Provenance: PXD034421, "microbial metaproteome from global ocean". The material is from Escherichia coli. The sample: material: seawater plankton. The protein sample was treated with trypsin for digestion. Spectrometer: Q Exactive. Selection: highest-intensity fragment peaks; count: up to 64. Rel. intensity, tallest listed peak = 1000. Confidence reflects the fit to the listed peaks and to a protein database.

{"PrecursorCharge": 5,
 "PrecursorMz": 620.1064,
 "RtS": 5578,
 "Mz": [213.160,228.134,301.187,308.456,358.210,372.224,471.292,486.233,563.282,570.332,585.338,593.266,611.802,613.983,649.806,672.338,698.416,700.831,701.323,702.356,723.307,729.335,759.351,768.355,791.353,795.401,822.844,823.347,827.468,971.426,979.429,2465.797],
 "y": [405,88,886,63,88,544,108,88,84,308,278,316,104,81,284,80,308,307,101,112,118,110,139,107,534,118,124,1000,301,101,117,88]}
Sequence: KNHK(+57.02)EEM(+15.99)SQLTGQNSGDVNVEINVAPGK
P(correct): 10%
Other candidates: K(+57.02)NHKEEM(+15.99)SQLTGQNSGDVNVEINVAPGK, 10%; (+57.02)-KNHKEEM(+15.99)SQLTGQNSGDVNVEINVAPGK, 5%
Neutral mass: 3095.496 Da
Matched peaks (best match): int. IN at 228.13 | y3 at 301.19 | y4 at 372.22 | y5 at 471.29 | b12+++ at 486.23 | y11++ at 570.33 | y6 at 585.34 | b9++ at 593.27 | b10++ at 649.81 | y7 at 698.42 | y8 at 827.47 | b17++ at 979.43